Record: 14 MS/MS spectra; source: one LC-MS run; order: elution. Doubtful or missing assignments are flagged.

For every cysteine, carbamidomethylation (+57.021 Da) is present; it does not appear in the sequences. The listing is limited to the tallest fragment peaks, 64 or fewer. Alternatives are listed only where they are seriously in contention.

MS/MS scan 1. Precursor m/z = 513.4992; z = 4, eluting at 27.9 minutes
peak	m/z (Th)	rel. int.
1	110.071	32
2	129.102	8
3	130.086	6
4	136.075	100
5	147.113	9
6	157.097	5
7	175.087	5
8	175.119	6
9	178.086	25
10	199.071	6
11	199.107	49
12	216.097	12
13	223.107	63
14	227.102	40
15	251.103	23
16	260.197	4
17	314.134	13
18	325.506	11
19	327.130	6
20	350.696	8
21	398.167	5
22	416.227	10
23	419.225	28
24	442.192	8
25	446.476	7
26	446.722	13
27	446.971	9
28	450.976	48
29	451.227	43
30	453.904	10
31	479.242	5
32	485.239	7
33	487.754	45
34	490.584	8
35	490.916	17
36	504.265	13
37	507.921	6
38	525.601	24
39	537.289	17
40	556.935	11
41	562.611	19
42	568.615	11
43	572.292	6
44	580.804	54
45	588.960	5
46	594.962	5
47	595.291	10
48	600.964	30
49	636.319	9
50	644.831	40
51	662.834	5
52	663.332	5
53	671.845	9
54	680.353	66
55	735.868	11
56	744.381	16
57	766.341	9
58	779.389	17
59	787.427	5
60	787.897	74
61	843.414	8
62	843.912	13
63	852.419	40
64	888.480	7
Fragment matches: 175.119 = y_1, 416.227 = y_4, 350.696 = y_6++, 419.225 = y_7++, 487.754 = y_8++, 325.506 = y_8+++, 537.289 = y_9++, 580.804 = y_10++, 644.831 = y_11++, 680.353 = y_12++, 453.904 = y_12+++, 744.381 = y_13++, 787.897 = y_14++, 525.601 = y_14+++, 852.419 = y_15++, 568.615 = y_15+++, 600.964 = y_16+++, 450.976 = y_16++++, 251.103 = b_2, 479.242 = y_8-NH3++, 572.292 = y_10-NH3++, 636.319 = y_11-NH3++, 671.845 = y_12-NH3++, 735.868 = y_13-NH3++, 779.389 = y_14-NH3++, 843.414 = y_15-H2O++, 843.912 = y_15-NH3++, 223.107 = a_2, 199.107 = int PE-CO, 216.097 = int SQ, 227.102 = int PE, 314.134 = int SPE, 442.192 = int PESQ, 110.071 = immonium H, 136.075 = immonium Y, 451.227 = y_16++++ iso1
Best candidate: YSPESQAQSVHHQRPGSR (confidence 0.99)

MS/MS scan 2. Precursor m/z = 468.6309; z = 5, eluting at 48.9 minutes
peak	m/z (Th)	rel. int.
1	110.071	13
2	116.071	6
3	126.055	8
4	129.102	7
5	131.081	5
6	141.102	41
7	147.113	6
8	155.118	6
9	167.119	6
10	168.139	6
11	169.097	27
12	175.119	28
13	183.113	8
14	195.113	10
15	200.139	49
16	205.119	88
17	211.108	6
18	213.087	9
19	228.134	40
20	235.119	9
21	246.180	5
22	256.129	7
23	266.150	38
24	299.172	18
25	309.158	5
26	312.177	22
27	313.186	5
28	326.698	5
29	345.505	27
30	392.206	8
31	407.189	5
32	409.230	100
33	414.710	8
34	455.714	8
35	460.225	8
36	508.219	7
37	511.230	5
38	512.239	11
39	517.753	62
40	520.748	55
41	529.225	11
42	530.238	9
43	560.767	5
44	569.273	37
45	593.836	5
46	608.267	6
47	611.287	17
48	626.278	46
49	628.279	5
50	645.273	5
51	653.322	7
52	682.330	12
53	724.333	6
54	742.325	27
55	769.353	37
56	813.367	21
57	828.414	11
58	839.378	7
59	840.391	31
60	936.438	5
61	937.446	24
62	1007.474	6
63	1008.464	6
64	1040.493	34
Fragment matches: 175.119 = y_1, 312.177 = y_2, 409.230 = y_3, 205.119 = y_3++, 611.287 = y_5, 682.330 = y_6, 769.353 = y_7, 840.391 = y_8, 937.446 = y_9, 517.753 = y_10++, 345.505 = y_10+++, 228.134 = b_2, 299.172 = b_3, 828.414 = b_8, 414.710 = b_8++, 309.158 = b_9+++, 1040.493 = b_10, 520.748 = b_10++, 569.273 = b_11++, 653.322 = b_13++, 392.206 = y_3-NH3, 460.225 = y_9-H2O++, 211.108 = b_2-NH3, 512.239 = b_10-NH3++, 560.767 = b_11-NH3++, 200.139 = a_2, 141.102 = int AP-CO, 167.119 = int PP-CO, 169.097 = int AP, 195.113 = int PP, 213.087 = int PD, 235.119 = int PH, 256.129 = int ASP, 266.150 = int PPA, 407.189 = int PDPP, 529.225 = int PASASD, 110.071 = immonium H
Best candidate: NLAPHHASPDPPAPPASASDPHR (confidence 0.99)

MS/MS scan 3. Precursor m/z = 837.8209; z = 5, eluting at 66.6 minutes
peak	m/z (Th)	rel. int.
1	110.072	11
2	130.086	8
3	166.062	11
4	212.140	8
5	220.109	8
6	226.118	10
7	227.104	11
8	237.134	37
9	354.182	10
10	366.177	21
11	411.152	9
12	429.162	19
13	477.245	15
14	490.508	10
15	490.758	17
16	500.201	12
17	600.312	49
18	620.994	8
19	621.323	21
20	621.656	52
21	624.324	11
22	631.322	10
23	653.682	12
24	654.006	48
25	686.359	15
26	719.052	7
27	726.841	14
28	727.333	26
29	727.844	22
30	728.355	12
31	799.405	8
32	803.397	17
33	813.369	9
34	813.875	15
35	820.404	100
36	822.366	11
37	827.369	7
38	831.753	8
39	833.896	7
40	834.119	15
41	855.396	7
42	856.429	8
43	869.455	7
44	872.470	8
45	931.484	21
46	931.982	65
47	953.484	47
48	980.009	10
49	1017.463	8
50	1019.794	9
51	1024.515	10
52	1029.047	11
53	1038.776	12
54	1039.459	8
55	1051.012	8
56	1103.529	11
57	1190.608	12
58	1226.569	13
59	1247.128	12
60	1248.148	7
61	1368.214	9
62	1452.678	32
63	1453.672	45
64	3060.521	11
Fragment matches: 600.312 = y_6, 856.429 = y_8, 953.484 = y_9, 477.245 = y_9++, 1024.515 = y_10, 1226.569 = y_12, 1452.678 = y_14, 726.841 = y_14++, 237.134 = b_2, 366.177 = b_3, 931.484 = b_18++, 621.323 = b_18+++, 980.009 = b_19++, 653.682 = b_19+++, 429.162 = int PESD, 500.201 = int PESDA, 631.322 = int PPPPQN, 110.072 = immonium H, 1453.672 = y_14 iso1
Best candidate: VHEPPREDAAPTKPAPPAPPPPQNLQPESDAPQQPGSSPR (confidence 0.90)

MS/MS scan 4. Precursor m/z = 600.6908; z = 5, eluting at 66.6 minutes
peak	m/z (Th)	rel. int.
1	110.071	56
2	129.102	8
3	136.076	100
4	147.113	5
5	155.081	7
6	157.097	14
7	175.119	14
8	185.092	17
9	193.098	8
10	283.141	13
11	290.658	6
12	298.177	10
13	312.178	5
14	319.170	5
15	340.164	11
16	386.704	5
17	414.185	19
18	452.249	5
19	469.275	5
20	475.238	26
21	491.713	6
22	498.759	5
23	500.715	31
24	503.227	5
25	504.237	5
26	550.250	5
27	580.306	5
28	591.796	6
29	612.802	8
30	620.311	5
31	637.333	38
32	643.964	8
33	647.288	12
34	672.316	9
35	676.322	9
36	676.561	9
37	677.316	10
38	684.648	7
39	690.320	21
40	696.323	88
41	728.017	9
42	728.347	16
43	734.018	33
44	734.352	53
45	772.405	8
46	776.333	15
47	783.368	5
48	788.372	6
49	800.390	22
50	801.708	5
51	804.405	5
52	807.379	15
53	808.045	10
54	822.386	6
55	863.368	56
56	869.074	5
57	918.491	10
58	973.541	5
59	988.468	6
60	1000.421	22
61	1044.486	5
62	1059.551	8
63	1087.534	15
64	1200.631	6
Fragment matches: 175.119 = y_1, 312.178 = y_2, 475.238 = y_3, 647.288 = y_5, 776.333 = y_6, 863.368 = y_7, 1000.421 = y_8, 500.715 = y_8++, 550.250 = y_9++, 677.316 = y_18+++, 696.323 = y_19+++, 734.018 = y_20+++, 788.372 = y_21+++, 807.379 = y_22+++, 869.074 = y_24+++, 185.092 = b_2, 298.177 = b_3, 452.249 = b_5, 580.306 = b_6, 637.333 = b_7, 800.390 = b_8, 491.713 = y_8-H2O++, 620.311 = b_7-NH3, 783.368 = b_8-NH3, 157.097 = a_2, 155.081 = int PG, 283.141 = int PGQ, 340.164 = int PGQG, 503.227 = int PGQGY, 110.071 = immonium H, 136.076 = immonium Y, 734.352 = y_20+++ iso1
Best candidate: SPIPGQGYLGTERPSSVSSVHSEGDYHR (confidence 0.98)

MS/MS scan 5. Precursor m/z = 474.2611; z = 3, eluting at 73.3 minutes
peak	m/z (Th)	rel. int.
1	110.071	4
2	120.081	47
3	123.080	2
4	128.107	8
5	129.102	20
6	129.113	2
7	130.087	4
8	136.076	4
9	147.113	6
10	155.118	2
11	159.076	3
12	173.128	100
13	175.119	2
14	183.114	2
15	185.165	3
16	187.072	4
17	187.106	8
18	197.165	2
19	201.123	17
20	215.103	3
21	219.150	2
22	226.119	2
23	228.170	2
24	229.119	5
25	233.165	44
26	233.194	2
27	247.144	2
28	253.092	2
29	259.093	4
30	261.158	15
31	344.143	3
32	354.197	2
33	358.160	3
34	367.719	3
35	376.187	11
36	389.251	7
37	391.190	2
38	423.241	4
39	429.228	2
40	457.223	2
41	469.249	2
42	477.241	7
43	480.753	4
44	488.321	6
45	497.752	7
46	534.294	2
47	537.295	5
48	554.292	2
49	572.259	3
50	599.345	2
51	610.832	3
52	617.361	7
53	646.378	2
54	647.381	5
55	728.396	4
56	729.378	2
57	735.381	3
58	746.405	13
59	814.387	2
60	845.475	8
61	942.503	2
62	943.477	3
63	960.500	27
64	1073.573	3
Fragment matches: 147.113 = y_1, 261.158 = y_2, 389.251 = y_3, 488.321 = y_4, 617.361 = y_5, 746.405 = y_6, 845.475 = y_7, 423.241 = y_7++, 960.500 = y_8, 480.753 = y_8++, 1073.573 = y_9, 537.295 = y_9++, 610.832 = y_10++, 201.123 = b_2, 129.102 = y_1-H2O, 130.087 = y_1-NH3, 599.345 = y_5-H2O, 728.396 = y_6-H2O, 729.378 = y_6-NH3, 943.477 = y_8-NH3, 183.114 = b_2-H2O, 173.128 = a_2, 187.106 = int DV-CO, 215.103 = int DV, 219.150 = int VF-CO, 228.170 = int VK, 229.119 = int ID, 247.144 = int VF, 259.093 = int EE, 344.143 = int DVE, 358.160 = int VEE, 376.187 = int FID, 120.081 = immonium F
Best candidate: TVFIDVEEVKNK (confidence 0.99)

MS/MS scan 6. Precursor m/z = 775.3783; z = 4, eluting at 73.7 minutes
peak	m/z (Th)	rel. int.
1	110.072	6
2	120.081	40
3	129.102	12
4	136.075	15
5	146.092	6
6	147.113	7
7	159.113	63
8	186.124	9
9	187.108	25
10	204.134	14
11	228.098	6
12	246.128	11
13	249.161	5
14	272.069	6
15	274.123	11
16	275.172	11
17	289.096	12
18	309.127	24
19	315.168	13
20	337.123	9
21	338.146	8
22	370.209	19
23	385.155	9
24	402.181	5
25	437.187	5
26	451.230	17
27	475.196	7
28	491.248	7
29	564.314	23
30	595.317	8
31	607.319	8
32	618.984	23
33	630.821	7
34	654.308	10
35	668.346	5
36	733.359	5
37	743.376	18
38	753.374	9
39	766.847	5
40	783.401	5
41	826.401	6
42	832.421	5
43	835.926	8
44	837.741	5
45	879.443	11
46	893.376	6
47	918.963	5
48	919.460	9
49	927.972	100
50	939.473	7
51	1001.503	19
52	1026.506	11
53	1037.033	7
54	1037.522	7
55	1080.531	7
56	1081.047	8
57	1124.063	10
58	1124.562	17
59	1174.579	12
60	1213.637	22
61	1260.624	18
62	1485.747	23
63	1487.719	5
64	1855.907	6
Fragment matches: 147.113 = y_1, 204.134 = y_2, 275.172 = y_3, 491.248 = y_5, 246.128 = y_5++, 654.308 = y_6, 753.374 = y_7, 939.473 = y_9, 1026.506 = y_10, 1260.624 = y_12, 630.821 = y_12++, 1485.747 = y_14, 743.376 = y_14++, 835.926 = y_16++, 879.443 = y_17++, 927.972 = y_18++, 618.984 = y_18+++, 1001.503 = y_19++, 1037.033 = y_20++, 1124.063 = y_22++, 1174.579 = y_23++, 783.401 = y_23+++, 837.741 = y_24+++, 187.108 = b_2, 315.168 = b_3, 475.196 = b_4, 1080.531 = b_20++, 129.102 = y_1-H2O, 186.124 = y_2-H2O, 918.963 = y_18-H2O++, 919.460 = y_18-NH3++, 159.113 = a_2, 274.123 = int CL, 289.096 = int QC, 370.209 = int PSGK, 402.181 = int QCL, 437.187 = int CLY, 595.317 = int PSGKPQ, 607.319 = int PHSSVV, 110.072 = immonium H, 120.081 = immonium F, 136.075 = immonium Y, 1124.562 = y_22++ iso1
Best candidate: SVQCLYTSSAFPSGKPQPHSSVVYSEAGK (confidence 0.99)

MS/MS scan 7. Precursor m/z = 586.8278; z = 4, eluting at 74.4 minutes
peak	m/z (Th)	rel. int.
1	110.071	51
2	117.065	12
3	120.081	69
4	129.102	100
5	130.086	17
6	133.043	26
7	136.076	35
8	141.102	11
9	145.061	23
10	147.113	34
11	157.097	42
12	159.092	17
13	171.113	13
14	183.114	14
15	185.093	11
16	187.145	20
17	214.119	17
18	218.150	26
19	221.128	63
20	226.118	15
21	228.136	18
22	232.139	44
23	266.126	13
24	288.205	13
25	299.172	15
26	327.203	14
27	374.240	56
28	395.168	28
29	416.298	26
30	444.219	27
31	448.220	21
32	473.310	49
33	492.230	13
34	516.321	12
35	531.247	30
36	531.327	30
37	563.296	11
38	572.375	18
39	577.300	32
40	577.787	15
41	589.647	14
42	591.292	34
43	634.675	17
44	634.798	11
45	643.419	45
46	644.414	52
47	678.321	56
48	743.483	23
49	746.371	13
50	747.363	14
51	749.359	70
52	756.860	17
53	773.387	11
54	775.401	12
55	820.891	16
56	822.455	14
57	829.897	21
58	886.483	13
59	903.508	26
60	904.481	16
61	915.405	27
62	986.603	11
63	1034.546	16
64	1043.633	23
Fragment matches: 147.113 = y_1, 218.150 = y_2, 374.240 = y_4, 473.310 = y_5, 572.375 = y_6, 643.419 = y_7, 986.603 = y_10, 1043.633 = y_11, 145.061 = b_2, 129.102 = y_1-H2O, 130.086 = y_1-NH3, 117.065 = a_2, 228.136 = int GVA, 327.203 = int AVVG, 120.081 = immonium F
Best candidate: GSTTINKEEVNKGPFVAVVGVAK (confidence 0.90)

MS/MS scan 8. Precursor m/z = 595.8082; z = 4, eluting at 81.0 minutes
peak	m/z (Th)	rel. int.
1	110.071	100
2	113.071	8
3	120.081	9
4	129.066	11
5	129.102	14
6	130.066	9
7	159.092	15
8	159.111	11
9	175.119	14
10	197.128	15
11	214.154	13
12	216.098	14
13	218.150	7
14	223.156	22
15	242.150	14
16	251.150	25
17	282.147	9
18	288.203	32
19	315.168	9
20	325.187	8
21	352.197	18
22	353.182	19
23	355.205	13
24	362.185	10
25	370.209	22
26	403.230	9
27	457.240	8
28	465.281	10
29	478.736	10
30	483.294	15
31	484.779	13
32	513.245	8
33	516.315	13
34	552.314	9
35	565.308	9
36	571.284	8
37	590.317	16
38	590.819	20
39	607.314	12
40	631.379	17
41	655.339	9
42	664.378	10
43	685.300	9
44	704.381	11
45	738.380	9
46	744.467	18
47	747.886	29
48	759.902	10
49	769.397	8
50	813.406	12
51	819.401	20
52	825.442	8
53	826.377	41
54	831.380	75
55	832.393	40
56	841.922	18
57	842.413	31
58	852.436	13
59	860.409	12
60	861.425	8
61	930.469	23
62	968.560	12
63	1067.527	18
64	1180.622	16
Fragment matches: 218.150 = y_2, 355.205 = y_3, 571.284 = y_5, 930.469 = y_8, 1067.527 = y_9, 1180.622 = y_10, 590.819 = y_10++, 704.381 = y_12++, 747.886 = y_13++, 813.406 = y_14++, 841.922 = y_15++, 242.150 = b_2, 370.209 = b_4, 483.294 = b_5, 129.102 = y_1-H2O, 282.147 = b_3-NH3, 352.197 = b_4-H2O, 353.182 = b_4-NH3, 465.281 = b_5-H2O, 552.314 = b_6-H2O, 738.380 = b_8-NH3, 214.154 = a_2, 315.168 = int SVQ, 685.300 = int PYSEHA, 110.071 = immonium H
Best candidate: QIGAISQGMSVQLHVPYSEHAK (confidence 0.99)
Probable co-eluting peptide: HLEINPDHSIIETLR (3+, m/z 596.32): 175.119 = y_1, 251.150 = b_2, 288.203 = y_2, 631.379 = y_5, 744.467 = y_6, 819.401 = b_7, 968.560 = y_8

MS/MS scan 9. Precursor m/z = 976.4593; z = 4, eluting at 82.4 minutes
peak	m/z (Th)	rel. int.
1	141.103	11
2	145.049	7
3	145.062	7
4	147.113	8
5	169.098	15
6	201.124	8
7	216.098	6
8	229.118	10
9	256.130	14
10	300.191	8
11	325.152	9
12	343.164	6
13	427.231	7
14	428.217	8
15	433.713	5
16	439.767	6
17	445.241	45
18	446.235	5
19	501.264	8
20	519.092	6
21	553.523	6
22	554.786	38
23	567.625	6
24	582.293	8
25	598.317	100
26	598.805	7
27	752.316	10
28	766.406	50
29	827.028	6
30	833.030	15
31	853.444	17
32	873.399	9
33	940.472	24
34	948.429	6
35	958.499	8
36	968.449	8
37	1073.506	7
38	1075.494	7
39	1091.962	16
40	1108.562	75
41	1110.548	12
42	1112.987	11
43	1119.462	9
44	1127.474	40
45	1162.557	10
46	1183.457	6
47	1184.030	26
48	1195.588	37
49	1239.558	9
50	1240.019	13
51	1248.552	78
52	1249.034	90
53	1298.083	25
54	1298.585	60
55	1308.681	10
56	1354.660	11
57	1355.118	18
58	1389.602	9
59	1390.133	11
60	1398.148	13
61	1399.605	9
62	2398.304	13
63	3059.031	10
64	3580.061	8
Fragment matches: 147.113 = y_1, 501.264 = y_4, 598.317 = y_5, 766.406 = y_7, 853.444 = y_8, 427.231 = y_8++, 940.472 = y_9, 1108.562 = y_11, 554.786 = y_11++, 1195.588 = y_12, 1308.681 = y_13, 145.062 = b_2, 1091.962 = b_21++, 1127.474 = b_22++, 1184.030 = b_23++, 1248.552 = b_24++, 1298.083 = b_25++, 1398.148 = b_27++, 1239.558 = b_24-H2O++, 1240.019 = b_24-NH3++, 1389.602 = b_27-NH3++, 141.103 = int PA-CO, 169.098 = int PA, 201.124 = int SL, 216.098 = int SQ, 229.118 = int EV, 256.130 = int SPA, 300.191 = int VIS, 343.164 = int SPAS, 1298.585 = b_25++ iso1
Best candidate: GSQSSDSSSSLSSHRYETPSDAIEVISPASSPAPPQEK (confidence 0.90)

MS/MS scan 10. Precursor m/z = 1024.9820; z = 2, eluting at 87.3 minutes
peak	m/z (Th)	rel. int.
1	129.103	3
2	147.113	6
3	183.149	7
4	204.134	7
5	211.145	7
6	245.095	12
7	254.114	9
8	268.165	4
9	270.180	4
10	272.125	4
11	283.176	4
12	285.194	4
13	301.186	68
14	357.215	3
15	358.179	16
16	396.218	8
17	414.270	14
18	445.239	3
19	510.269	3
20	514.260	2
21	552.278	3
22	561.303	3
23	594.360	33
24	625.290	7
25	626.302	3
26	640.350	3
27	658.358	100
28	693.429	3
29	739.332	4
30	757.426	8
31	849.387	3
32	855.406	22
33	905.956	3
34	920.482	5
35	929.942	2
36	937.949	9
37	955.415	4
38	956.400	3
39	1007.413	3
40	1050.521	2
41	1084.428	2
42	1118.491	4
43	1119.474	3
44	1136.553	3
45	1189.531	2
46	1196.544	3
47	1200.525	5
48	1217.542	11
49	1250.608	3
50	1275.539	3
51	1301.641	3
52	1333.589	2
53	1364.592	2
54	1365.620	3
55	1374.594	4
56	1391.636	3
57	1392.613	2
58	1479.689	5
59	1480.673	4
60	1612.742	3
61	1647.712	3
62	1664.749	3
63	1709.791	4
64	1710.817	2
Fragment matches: 147.113 = y_1, 204.134 = y_2, 301.186 = y_3, 414.270 = y_4, 561.303 = y_5, 658.358 = y_6, 757.426 = y_7, 920.482 = y_8, 1136.553 = y_10, 1250.608 = y_11, 1664.749 = y_15, 937.949 = y_17++, 272.125 = b_3, 129.103 = y_1-H2O, 283.176 = y_3-H2O, 594.360 = y_6-CH4SO, 693.429 = y_7-CH4SO, 1301.641 = y_12-CH4SO, 905.956 = y_17-CH4SO++, 254.114 = b_3-H2O, 552.278 = b_6-H2O, 183.149 = int PL-CO, 211.145 = int PL, 245.095 = int PM(+15.99), 268.165 = int PLG, 358.179 = int PM(+15.99)L, 510.269 = int PLGQN, 625.290 = int PLGQND
Best candidate: SSPLGQNDNSEYVPM(+15.99)LPGK (confidence 0.99)

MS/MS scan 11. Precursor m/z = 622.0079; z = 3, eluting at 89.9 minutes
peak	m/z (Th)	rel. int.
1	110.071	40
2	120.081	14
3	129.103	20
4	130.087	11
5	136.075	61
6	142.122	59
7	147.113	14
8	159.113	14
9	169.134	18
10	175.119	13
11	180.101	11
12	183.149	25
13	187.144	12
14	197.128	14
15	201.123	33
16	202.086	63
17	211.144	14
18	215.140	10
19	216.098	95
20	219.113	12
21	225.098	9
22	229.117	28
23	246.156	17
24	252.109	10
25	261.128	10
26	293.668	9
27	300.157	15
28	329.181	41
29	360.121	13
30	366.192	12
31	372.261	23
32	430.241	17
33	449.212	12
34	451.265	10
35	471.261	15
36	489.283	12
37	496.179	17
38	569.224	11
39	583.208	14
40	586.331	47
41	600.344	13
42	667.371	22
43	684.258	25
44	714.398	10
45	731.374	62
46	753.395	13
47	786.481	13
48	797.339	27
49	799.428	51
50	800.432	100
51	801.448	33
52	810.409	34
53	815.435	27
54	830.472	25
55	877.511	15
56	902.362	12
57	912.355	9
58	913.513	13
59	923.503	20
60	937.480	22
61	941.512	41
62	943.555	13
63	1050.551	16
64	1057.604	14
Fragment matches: 147.113 = y_1, 372.261 = y_3, 731.374 = y_6, 366.192 = y_6++, 941.512 = y_8, 471.261 = y_8++, 753.395 = b_8, 810.409 = b_9, 923.503 = b_10, 129.103 = y_1-H2O, 130.087 = y_1-NH3, 877.511 = y_8-CH4SO
Best candidate: APVGPVTMGLPLPM(+15.99)DPKK (confidence 0.90)

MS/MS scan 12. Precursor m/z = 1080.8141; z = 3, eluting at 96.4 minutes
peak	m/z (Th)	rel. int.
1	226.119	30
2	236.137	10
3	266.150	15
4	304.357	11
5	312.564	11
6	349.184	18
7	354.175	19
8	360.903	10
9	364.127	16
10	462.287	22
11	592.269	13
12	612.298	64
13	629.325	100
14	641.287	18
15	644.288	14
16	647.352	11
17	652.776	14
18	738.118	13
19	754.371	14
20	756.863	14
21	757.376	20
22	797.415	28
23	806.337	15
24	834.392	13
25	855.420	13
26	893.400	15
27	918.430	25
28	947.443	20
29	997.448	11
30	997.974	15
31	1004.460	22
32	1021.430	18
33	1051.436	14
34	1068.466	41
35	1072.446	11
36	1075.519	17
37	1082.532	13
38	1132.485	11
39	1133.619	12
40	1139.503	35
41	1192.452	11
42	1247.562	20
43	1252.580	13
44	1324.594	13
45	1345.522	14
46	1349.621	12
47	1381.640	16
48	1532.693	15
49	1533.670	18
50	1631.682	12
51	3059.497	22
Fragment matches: 349.184 = y_3, 592.269 = y_5, 834.392 = y_7, 1068.466 = y_9, 1139.503 = y_10, 1252.580 = y_11, 1381.640 = y_12, 997.448 = y_18++, 1004.460 = y_9-CH4SO, 1051.436 = y_9-NH3
Best candidate: SMANEANSEEAITPQQSAELASM(+15.99)ELNESSR (confidence 0.90)

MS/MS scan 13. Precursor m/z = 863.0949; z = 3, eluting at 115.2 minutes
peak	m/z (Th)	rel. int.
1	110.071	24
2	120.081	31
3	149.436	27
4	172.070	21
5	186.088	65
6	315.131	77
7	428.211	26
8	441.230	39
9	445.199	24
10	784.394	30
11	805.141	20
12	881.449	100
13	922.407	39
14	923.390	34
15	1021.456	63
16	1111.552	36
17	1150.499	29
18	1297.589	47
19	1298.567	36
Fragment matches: 784.394 = y_7, 881.449 = y_8, 441.230 = y_8++, 1111.552 = y_10, 186.088 = b_2, 315.131 = b_3, 120.081 = immonium F
Best candidate: GQEPGLTAFLEVSFTEPPGDDKPR (confidence 0.60); else something else (confidence 0.40)

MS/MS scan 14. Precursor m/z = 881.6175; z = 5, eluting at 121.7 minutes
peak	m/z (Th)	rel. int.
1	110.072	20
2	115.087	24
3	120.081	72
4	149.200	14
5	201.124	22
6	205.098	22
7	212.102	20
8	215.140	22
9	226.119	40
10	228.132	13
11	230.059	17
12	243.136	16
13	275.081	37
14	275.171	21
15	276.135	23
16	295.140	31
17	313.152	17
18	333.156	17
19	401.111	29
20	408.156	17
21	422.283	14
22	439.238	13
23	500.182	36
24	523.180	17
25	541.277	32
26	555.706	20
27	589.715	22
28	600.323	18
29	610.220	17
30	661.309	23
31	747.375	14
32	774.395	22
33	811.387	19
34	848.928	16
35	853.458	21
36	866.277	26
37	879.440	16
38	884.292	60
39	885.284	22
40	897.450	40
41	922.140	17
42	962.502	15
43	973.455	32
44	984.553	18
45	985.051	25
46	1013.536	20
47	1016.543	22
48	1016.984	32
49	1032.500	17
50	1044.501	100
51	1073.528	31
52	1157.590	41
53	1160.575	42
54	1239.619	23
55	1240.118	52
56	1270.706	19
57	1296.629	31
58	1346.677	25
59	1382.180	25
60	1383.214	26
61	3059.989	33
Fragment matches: 275.171 = y_3, 541.277 = y_5, 897.450 = y_8, 1044.501 = y_9, 1157.590 = y_10, 1160.575 = y_20++, 1239.619 = y_22++, 1346.677 = y_24++, 1382.180 = y_25++, 1032.500 = y_28+++, 275.081 = b_2, 884.292 = b_7, 201.124 = y_2-NH3, 879.440 = y_8-H2O, 866.277 = b_7-H2O, 295.140 = int SPQ-H2O, 313.152 = int SPQ, 333.156 = int GFQ, 408.156 = int PYM(+15.99), 610.220 = int PYM(+15.99)DS, 110.072 = immonium H, 120.081 = immonium F, 1240.118 = y_22++ iso1
Best candidate: CNPYM(+15.99)DSPQSIGFQATISAPHMHAYALELLFDQLHEGAK (confidence 0.90)

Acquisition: Digestion was done with trypsin. The spectra were recorded with HCD fragmentation.